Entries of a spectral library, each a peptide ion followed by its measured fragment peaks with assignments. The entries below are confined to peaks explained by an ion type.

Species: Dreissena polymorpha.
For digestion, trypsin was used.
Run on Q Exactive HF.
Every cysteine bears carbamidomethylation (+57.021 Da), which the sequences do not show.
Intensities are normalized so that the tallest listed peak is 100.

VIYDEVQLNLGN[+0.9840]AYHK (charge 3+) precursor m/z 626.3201
136.076: 100 "Y immonium"
185.165: 80 "a2"
408.140: 31 "int. YDE"
690.320: 29 "y6"
213.160: 24 "b2"
917.448: 21 "y8"
147.113: 21 "y1"
1030.531: 18 "y9"
518.268: 18 "y4"
284.171: 17 "y2"
1141.563: 13 "y10-NH3"
803.405: 12 "y7"
344.145: 11 "int. DEV"
130.086: 11 "y1-NH3"
266.160: 11 "y2-H2O"
1158.596: 10 "y10"
507.209: 9 "int. YDEV"
447.236: 9 "y3"
339.166: 9 "int. EVQ-H2O"
633.302: 9 "y5"
900.420: 3 "y8-NH3"
326.134: 3 "int. DEV-H2O"
357.175: 3 "int. EVQ"
Match probability: 0.99